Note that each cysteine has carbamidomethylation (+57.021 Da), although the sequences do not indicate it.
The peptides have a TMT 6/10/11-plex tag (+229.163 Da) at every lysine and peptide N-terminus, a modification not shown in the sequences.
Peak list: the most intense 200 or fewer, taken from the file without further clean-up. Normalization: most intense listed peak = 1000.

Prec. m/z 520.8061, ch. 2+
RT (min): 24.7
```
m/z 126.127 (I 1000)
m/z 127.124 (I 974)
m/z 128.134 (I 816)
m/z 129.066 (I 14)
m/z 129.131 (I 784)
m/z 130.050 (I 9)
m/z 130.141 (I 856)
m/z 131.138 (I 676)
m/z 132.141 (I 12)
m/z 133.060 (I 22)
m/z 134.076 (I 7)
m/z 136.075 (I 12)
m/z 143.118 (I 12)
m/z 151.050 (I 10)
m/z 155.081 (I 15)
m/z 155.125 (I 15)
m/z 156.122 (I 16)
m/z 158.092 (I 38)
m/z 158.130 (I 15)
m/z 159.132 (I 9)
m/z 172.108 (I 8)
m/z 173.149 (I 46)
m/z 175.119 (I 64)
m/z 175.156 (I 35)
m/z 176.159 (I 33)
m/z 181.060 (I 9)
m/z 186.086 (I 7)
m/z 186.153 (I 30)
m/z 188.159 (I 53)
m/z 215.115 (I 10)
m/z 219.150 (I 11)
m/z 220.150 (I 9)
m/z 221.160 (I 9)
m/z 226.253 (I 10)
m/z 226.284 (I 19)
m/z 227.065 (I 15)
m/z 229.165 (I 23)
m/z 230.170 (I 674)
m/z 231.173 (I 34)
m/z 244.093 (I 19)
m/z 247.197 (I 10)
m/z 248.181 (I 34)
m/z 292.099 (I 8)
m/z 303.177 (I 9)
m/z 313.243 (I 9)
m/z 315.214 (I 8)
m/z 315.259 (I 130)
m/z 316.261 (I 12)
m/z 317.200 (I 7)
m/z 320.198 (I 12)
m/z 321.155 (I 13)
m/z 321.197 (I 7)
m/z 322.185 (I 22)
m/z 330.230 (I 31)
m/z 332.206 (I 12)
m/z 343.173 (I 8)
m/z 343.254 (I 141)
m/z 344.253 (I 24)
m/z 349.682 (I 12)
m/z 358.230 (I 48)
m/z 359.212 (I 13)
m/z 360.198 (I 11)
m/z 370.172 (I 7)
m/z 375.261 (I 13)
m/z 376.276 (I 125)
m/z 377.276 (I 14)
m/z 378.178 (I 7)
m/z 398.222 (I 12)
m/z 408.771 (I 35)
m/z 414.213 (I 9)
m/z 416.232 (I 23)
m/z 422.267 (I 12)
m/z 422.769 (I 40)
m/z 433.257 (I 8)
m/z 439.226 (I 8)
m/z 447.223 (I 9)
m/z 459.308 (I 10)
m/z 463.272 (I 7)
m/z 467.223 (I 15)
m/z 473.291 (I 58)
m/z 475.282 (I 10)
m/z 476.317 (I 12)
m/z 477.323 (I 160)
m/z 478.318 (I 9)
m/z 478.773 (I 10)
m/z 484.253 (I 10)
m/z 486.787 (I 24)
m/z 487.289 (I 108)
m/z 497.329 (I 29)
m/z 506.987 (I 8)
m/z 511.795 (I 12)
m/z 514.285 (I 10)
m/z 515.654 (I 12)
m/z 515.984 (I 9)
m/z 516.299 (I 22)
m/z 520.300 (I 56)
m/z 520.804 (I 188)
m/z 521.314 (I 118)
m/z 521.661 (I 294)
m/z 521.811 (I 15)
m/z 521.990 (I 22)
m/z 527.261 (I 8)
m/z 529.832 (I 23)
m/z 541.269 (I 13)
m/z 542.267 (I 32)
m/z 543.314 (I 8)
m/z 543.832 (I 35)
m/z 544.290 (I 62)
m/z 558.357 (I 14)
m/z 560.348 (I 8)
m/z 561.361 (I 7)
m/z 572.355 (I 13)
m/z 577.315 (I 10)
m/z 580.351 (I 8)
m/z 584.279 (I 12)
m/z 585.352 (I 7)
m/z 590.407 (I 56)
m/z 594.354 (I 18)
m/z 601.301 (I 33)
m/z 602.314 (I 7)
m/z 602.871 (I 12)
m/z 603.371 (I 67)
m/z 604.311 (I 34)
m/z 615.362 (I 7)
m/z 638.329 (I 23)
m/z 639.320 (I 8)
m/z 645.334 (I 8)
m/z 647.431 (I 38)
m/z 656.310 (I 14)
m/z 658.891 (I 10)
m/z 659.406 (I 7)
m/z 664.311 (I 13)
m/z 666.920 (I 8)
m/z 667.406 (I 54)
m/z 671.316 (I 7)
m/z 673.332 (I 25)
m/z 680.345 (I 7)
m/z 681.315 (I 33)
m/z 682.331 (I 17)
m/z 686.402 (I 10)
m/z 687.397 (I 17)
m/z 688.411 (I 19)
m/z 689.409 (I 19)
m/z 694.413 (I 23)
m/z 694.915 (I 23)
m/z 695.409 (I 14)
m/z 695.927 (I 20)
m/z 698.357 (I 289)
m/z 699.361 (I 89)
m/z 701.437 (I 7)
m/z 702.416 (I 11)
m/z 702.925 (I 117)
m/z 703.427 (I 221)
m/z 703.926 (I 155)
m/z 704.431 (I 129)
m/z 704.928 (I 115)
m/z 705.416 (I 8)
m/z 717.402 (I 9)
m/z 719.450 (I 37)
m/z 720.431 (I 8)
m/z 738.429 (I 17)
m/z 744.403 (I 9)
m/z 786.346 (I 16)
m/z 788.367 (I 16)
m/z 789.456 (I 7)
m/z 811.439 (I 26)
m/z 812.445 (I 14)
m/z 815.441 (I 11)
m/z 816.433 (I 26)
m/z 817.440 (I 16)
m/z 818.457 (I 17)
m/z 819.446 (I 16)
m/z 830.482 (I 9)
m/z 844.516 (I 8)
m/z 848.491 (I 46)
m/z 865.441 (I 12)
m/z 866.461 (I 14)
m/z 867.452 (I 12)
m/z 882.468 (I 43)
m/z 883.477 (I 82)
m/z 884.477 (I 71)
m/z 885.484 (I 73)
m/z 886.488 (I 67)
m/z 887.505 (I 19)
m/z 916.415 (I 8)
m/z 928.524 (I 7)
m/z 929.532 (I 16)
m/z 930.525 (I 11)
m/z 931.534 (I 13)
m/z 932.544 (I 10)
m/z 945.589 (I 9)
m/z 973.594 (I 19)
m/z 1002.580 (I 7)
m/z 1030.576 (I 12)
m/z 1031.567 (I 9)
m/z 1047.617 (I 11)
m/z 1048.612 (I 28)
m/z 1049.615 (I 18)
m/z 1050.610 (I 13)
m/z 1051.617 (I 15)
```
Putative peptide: LPGPSGAGR (98%)
Modifications: only the fixed ones; Elemental formula: C42[13C]4H78N13[15N]O13; Precursor error: -0.1 ppm; Backbone bonds with an ion: 6 of 8; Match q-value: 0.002; Protein match: Acid sphingomyelinase-like phosphodiesterase 3b (SMPDL3B, Q92485); Position in protein: 180-188; Measured neutral mass: 1039.598 Da; Residues the ladder does not order: P4-S5, A7-G8
Ion assignments: tag reporter at 126.13; tag reporter at 127.12; tag reporter at 128.13; tag reporter at 129.13; tag reporter at 130.14; tag reporter at 131.14; tag reporter 13C at 132.14; y1-NH3 at 158.09; y1 at 175.12; internal-GAG at 186.09; y2-NH3 at 215.12; cleaved tag at 230.17; cleaved tag 13C at 231.17; y3 at 303.18; a1 at 315.26; a1 13C at 316.26; y4-NH3 at 343.17; b1 at 343.25; b1 13C at 344.25; y8²⁺ at 349.68; y4 at 360.20; internal-PSGAG at 370.17; internal-PGPSGA at 467.22; b3 at 497.33; precursor-H2O²⁺ at 511.80; precursor²⁺ at 520.80; y6-NH3 at 527.26; y7-NH3 at 584.28; y7 at 601.30; y8-H2O at 680.35; y8 at 698.36; y8 13C at 699.36; b6-H2O at 720.43; b6 at 738.43; b8-H2O at 848.49

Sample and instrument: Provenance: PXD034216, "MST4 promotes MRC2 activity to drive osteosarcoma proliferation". Derived from Homo sapiens. The sample: strain: SaOS-2; material: osteosarcoma cells; tmt mix: MST4 overexpression and empty vector control, three replicates each. Proteins were cut into peptides with trypsin. The fragmentation method was HCD, and the measurements were made on Orbitrap Fusion.